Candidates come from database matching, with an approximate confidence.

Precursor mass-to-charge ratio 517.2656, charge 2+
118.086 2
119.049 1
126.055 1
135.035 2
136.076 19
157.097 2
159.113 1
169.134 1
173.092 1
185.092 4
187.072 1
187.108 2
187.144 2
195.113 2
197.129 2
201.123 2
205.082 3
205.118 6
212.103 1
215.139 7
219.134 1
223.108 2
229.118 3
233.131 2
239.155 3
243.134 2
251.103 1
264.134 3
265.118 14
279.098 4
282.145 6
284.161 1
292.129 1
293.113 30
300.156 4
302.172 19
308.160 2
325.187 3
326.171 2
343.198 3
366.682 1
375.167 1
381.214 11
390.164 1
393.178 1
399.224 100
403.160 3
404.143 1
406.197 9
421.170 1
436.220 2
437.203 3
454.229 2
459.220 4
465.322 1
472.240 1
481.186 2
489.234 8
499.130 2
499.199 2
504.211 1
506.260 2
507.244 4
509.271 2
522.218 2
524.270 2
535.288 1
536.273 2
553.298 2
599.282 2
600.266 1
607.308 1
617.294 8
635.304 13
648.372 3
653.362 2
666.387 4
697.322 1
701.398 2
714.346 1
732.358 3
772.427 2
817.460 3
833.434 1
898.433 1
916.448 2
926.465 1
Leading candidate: YELTQPPSV (prob. 99%)
Modified residues: none; Elemental formula: C47H72N10O16; Explained intensity: 74%; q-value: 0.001; Neutral mass: 1032.517 Da
Annotated peaks: 118.086 y(1), 136.076 Imm-Y, 157.097 PS-28 internal, 185.092 PS internal, 187.108 y(2)-18, 187.144 LT-28 internal, 195.113 PP internal, 197.129 LT-18 internal, 205.118 y(2), 215.139 LT internal, 243.134 EL internal, 264.134 PPS-18 internal, 265.118 a(2), 282.145 PPS internal, 284.161 y(3)-18, 293.113 b(2), 302.172 y(3), 325.187 LTQ-18 internal, 343.198 LTQ internal, 381.214 y(4)-18, 399.224 y(4), 406.197 b(3), 472.240 ELTQ internal, 489.234 b(4)-18, 507.244 b(4), 509.271 y(5)-18, 607.308 a(5), 617.294 b(5)-18, 635.304 b(5), 714.346 b(6)-18, 732.358 b(6), 898.433 b(8)-18, 916.448 b(8)

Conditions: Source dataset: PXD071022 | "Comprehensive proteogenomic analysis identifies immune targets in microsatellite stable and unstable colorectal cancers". Source species: Homo sapiens. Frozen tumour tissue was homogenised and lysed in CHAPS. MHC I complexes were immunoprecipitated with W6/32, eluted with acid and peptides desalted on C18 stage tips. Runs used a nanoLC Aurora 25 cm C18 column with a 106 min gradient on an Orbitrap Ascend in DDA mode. Sample conditions: material: primary tumor tissue (large intestine); clinical group: mucinous adenocarcinoma; extract: HLA class I peptides (W6/32 immunoprecipitation). The peptides under study were measured in the absence of a protease digestion step. Run on Orbitrap Ascend.